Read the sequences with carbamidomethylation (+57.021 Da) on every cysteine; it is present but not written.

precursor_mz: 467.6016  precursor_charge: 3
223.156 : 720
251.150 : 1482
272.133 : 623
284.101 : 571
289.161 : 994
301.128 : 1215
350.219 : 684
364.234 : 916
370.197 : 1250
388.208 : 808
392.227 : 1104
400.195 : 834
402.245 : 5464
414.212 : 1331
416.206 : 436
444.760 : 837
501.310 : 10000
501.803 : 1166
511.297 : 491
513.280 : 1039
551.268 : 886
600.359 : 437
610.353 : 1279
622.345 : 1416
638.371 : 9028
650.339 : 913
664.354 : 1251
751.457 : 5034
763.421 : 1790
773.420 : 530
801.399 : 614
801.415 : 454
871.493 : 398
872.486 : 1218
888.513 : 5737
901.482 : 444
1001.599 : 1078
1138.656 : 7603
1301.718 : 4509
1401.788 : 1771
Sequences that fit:
  VYHLHIHVLGGR, about even
  VYHIHLHVLGGR, about even
Precursor neutral mass: 1399.783 Da
Peaks accounted for (first sequence):
| m/z | ion |
|---|---|
| 223.156 | int(HL-CO) |
| 251.150 | int(HL) |
| 272.133 | y3-NH3 |
| 289.161 | y3 |
| 301.128 | int(YH) |
| 350.219 | int(IHV) |
| 364.234 | int(LHI) |
| 388.208 | int(HLH) |
| 400.195 | b3 |
| 402.245 | y4 |
| 414.212 | int(YHL) |
| 444.760 | y8^2 |
| 501.310 | y5 |
| 513.280 | b4 |
| 551.268 | int(YHLH) |
| 622.345 | a5 |
| 638.371 | y6 |
| 650.339 | b5 |
| 751.457 | y7 |
| 763.421 | b6 |
| 871.493 | y8-NH3 |
| 888.513 | y8 |
| 1001.599 | y9 |
| 1138.656 | y10 |
| 1301.718 | y11 |

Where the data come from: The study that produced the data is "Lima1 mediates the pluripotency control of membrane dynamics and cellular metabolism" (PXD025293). Biological source: Mus musculus. Recorded for this sample: treatment: proximity-dependent biotinylation of Lima1 interactors; extract: anti-biotin antibody enrichment of biotinylated peptides. Digest: trypsin. Tandem mass spectra were obtained on timsTOF Pro. The peak lists were processed by MaxQuant, which moves fragments of known charge to their 1+ m/z.